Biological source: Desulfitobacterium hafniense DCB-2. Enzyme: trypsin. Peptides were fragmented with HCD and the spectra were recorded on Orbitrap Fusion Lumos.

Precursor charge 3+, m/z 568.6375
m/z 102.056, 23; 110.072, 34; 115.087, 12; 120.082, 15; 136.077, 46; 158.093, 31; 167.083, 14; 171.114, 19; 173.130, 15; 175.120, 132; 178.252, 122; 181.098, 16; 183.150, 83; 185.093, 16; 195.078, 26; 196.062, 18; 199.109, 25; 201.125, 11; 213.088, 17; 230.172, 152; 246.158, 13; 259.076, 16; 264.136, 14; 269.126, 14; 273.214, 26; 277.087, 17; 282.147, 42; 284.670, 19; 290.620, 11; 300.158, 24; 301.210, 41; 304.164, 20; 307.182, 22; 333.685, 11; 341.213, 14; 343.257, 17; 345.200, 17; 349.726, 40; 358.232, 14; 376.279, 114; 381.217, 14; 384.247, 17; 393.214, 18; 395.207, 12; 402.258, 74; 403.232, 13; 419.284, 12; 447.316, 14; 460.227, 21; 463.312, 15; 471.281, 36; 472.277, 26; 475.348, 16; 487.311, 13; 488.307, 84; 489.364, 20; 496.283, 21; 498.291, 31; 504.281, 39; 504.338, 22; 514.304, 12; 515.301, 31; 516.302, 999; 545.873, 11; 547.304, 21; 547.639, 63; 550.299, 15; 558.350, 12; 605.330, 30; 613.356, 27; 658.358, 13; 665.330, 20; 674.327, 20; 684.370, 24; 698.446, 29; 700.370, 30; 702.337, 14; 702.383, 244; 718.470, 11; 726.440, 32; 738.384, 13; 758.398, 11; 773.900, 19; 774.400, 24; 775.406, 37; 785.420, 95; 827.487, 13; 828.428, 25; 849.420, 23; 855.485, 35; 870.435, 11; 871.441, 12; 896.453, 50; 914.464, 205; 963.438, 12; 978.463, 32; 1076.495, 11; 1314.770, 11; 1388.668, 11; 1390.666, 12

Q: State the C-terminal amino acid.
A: Arginine (R).

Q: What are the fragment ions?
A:
175.120: y1+
304.164: y2+
403.232: y3+
504.281: y4+
605.330: y5+
702.383: y6+
849.420: y7+
978.463: y8+
301.210: b1+
402.258: b2+
516.302: b3+
613.356: b4+
726.440: b5+
855.485: b6+
158.093: y1-NH3+
684.370: y6-H2O+
785.420: y7-CH4SO+
914.464: y8-CH4SO+
384.247: b2-H2O+
498.291: b3-H2O+
273.214: a1+
488.307: a3+
698.446: a5+
827.487: a6+
547.304: p-CH4SO+++
171.114: internal PT-CO
173.130: internal TV-CO
181.098: internal PT-H2O
199.109: internal PT
201.125: internal TV
259.076: internal EM[+15.9949]-H2O
277.087: internal EM[+15.9949]
282.147: internal PTT-H2O
300.158: internal PTT
102.056: immonium E
230.172: cleaved tag

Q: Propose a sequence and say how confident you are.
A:
- [+229.1629]-ATNPIEM[+15.9949]PTTVER 0.99

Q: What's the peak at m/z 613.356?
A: That peak, m/z 613.356, is b4+: the first 4 residues (ATNP), charge 1+.